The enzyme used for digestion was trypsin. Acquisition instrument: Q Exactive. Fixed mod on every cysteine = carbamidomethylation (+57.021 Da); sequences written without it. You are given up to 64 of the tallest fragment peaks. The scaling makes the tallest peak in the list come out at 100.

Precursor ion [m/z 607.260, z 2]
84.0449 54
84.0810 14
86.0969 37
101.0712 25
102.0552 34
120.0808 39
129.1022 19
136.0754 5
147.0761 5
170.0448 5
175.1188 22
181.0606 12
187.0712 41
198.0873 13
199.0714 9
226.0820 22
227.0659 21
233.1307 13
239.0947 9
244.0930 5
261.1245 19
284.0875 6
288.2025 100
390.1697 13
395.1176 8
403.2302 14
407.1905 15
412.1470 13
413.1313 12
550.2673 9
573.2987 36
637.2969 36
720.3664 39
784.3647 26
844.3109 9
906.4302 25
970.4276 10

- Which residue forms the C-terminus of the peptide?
  R, arginine.

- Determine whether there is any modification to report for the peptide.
  Yes. Mods: oxidation on M7.

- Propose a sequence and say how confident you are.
  QDGEFSM(ox)DLR - very strong, 99%

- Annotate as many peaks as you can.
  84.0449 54 immonium E-H2O
84.0810 14 ?
86.0969 37 immonium L/I
101.0712 25 a1
102.0552 34 immonium E
120.0808 39 immonium F
129.1022 19 ?
136.0754 5 ?
147.0761 5 ?
170.0448 5 ?
175.1188 22 y1
181.0606 12 ?
187.0712 41 int(GE)
198.0873 13 ?
199.0714 9 ?
226.0820 22 b2-H2O
227.0659 21 b2-NH3
233.1307 13 ?
239.0947 9 ?
244.0930 5 b2
261.1245 19 ?
284.0875 6 b3-NH3
288.2025 100 y2
390.1697 13 ?
395.1176 8 ?
403.2302 14 y3
407.1905 15 ?
412.1470 13 b4-H2O
413.1313 12 b4-NH3
550.2673 9 y4
573.2987 36 y5-CH4SO
637.2969 36 y5
720.3664 39 y6-CH4SO
784.3647 26 y6
844.3109 9 ?
906.4302 25 y8-CH4SO
970.4276 10 y8

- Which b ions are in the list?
  b2.

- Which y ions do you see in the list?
  y1, y2, y3, y4, y5, y6 and y8.